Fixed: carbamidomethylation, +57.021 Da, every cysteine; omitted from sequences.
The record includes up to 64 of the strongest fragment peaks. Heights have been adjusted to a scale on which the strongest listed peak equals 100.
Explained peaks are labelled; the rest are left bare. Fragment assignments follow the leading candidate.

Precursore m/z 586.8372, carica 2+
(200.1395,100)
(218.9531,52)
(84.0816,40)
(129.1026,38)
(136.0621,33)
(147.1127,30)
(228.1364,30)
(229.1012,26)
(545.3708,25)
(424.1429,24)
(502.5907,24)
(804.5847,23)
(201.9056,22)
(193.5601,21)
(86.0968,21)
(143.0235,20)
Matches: no peptide assigned
Measured neutral mass: 1171.660 Da

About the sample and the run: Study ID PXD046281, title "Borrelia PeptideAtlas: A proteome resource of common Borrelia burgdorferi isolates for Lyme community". The sample material stems from Borreliella burgdorferi. Experimental condition: strain: B31-5A4; method: Q Exactive.